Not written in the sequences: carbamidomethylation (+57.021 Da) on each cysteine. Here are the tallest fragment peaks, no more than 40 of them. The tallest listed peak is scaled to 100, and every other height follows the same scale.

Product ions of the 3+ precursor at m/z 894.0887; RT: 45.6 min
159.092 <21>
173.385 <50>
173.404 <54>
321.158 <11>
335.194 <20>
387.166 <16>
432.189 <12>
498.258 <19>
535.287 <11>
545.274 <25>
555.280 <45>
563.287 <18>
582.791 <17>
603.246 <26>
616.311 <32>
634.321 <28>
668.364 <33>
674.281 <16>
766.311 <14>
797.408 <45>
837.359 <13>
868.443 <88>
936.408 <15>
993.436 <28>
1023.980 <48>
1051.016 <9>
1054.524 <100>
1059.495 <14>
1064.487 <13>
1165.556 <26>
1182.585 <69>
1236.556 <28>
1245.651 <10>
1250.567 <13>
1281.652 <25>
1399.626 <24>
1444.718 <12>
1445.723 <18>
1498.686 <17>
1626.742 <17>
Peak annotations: {"335.194": "y3", "498.258": "y4", "555.280": "y5", "668.364": "y6", "797.408": "y7", "868.443": "y8", "1054.524": "y9", "1182.585": "y10", "1281.652": "y11", "1444.718": "y12", "1023.980": "y17^2", "1059.495": "y18^2", "563.287": "b6", "634.321": "b7", "1236.556": "b12", "1399.626": "b13", "1498.686": "b14", "1626.742": "b15", "1165.556": "y10-NH3", "582.791": "y10-H2O^2", "432.189": "b5-H2O", "545.274": "b6-H2O", "616.311": "b7-H2O", "535.287": "a6", "387.166": "int(APW(+31.99))", "603.246": "int(PW(+31.99)ATD)", "766.311": "int(PW(+31.99)ATDY)", "1445.723": "y12+i"}
Peptide candidates:
- AGGYTIAPW(+31.99)ATDYVQWAELGYTSK 0.85
- other 0.15
Elemental formula: C124H174N28O39 | Precursor error: -1.9 ppm | Bond coverage: 12 of 23 | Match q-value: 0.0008 | From protein: Bacterial extracellular solute-binding protein (FEAC_02050, A0A0D8FX36) | Protein's organism: Ferrimicrobium acidiphilum | Measured neutral mass: 2679.244 Da | Order not fixed by the main ion series: A1-I6, P8-D12, T22-K24

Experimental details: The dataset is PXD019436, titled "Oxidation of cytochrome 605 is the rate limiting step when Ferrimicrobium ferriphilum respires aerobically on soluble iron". In terms of species, the sample is from Ferrimicrobium acidiphilum DSM 19497. Cleaved with trypsin. Spectra were recorded on Orbitrap Fusion using HCD fragmentation.